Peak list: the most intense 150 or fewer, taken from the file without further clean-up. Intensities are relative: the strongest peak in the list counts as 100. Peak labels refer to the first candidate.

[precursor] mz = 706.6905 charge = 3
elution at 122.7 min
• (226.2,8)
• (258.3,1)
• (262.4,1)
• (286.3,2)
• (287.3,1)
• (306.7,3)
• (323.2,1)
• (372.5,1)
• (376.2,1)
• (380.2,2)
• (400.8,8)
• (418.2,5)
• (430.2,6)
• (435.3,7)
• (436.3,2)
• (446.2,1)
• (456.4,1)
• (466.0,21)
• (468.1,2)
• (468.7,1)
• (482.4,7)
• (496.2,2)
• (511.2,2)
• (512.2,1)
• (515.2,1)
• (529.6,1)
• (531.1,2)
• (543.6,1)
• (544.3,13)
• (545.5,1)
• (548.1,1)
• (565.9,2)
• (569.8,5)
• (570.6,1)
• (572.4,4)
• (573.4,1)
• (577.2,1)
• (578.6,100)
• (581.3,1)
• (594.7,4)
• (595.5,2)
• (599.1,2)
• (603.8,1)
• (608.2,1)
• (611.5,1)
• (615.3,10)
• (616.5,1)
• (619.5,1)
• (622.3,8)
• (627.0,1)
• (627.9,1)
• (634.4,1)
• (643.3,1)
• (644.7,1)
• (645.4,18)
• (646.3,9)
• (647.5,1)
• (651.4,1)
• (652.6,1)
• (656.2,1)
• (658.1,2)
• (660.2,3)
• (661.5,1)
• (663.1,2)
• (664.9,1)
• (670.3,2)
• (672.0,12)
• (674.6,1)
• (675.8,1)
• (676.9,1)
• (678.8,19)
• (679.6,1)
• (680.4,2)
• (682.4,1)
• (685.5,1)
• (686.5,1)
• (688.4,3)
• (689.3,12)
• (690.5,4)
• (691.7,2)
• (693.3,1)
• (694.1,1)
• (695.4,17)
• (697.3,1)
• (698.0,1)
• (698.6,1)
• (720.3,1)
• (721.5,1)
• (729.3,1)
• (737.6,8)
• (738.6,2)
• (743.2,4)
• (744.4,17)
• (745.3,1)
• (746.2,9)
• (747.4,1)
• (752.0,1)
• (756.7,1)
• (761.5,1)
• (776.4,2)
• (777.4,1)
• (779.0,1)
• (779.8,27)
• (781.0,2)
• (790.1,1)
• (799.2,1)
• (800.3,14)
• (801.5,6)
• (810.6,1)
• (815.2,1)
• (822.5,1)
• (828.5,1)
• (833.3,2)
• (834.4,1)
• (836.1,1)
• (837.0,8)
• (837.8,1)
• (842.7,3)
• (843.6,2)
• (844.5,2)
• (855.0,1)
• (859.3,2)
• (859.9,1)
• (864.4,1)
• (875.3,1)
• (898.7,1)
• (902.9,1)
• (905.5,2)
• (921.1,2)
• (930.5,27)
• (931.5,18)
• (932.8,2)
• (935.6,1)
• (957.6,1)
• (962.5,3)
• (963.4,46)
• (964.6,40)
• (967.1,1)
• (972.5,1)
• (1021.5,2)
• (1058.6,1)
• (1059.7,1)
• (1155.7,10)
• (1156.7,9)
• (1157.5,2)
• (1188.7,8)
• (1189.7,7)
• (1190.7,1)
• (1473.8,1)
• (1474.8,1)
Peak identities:
b4++: 306.7
b6++: 400.8
y3: 435.3
y3 iso1: 436.3
y8++: 466.0
y10++: 578.6
b9++: 594.7
y5: 645.4
y5 iso1: 646.3
b11++: 672.0
y12++: 688.4
b12++: 737.6
b6: 800.3
b6 iso1: 801.5
y8: 930.5
y8 iso1: 931.5
b7: 963.4
y10: 1155.7
b9: 1188.7
b9 iso1: 1189.7
Candidate sequences: {"[TMT6plex]-GMPPMGYPQPGMPLPYR": "99%"}
Molecular formula: C94[13C]4H149N22[15N]O23S3 | Precursor mass error: +1.6 ppm | Intensity explained: 47% | Backbone bonds with an ion: 8 of 16 | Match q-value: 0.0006 | Taxon: Paratrimastix pyriformis | Neutral mass: 2117.050 Da | Specificity: one end was not made by the enzyme

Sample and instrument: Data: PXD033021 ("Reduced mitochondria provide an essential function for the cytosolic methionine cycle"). Sample from Paratrimastix pyriformis. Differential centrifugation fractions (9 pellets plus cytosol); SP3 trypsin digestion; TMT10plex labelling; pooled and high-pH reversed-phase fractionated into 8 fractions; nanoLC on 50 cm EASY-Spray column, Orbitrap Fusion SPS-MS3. Peptides were generated by digestion with trypsin. The spectra come from Orbitrap Fusion, and fragmentation was by CID. Expect fragment mass errors of up to 0.5 m/z.